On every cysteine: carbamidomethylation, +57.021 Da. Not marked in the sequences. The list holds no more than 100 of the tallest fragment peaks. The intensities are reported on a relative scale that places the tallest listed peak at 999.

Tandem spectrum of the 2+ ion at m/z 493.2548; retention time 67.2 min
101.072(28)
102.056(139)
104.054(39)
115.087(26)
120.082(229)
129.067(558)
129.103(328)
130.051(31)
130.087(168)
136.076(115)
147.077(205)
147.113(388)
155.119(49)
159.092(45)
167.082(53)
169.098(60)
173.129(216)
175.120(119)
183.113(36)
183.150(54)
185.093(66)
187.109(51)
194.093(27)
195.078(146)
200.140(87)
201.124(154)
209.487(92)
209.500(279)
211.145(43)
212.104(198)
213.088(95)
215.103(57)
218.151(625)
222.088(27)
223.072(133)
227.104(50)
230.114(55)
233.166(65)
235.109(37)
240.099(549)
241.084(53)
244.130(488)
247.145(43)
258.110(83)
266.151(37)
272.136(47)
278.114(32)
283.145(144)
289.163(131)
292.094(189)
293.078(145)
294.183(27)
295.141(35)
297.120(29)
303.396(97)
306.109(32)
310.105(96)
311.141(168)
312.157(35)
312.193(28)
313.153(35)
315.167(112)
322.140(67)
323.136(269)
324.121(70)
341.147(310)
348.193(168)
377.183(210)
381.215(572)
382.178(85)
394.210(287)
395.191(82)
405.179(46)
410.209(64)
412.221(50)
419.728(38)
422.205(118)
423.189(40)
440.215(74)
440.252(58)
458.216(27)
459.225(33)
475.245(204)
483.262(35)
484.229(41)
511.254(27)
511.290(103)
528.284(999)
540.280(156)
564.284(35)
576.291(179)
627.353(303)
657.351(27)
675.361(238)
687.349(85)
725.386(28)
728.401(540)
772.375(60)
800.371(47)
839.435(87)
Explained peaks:
| m/z | ion |
|---|---|
| 147.113 | y(1) +K |
| 218.151 | y(2) +A |
| 381.215 | y(3) +Y |
| 528.284 | y(4) +F |
| 627.353 | y(5) +V |
| 728.401 | y(6) +T |
| 258.110 | b(2) +EQ |
| 129.103 | y(1)-H2O |
| 130.087 | y(1)-NH3 |
| 200.140 | y(2)-H2O |
| 201.124 | y(2)-NH3 |
| 511.254 | y(4)-NH3 |
| 839.435 | y(7)-NH3 |
| 419.728 | y(7)-H2O(2+) |
| 240.099 | b(2)-H2O |
| 241.084 | b(2)-NH3 |
| 341.147 | b(3)-H2O |
| 440.215 | b(4)-H2O |
| 102.056 | a(1) |
| 230.114 | a(2) |
| 235.109 | YA internal |
| 247.145 | VF internal |
| 283.145 | FY-CO internal |
| 311.141 | FY internal |
| 348.193 | TVF internal |
| 382.178 | FYA internal |
| 410.209 | VFY internal |
| 101.072 | imm Q |
| 120.082 | imm F |
| 136.076 | imm Y |
Best candidate: EQTVFYAK
Confidence in the match: 99%
Not ruled out: nothing close
PTMs: none
Chemical formula: C46H68N10O14
Precursor mass error: +3.4 ppm
Share of listed intensity explained: 49%
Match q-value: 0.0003
Organism: Drosophila melanogaster
Neutral mass: 984.495 Da
Stretches of unproven order: E1-Q2

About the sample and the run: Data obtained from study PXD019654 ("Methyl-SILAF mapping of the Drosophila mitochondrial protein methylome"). Sample source (organism): Drosophila melanogaster. Proteins were subjected to digestion with trypsin. The fragments were produced by HCD.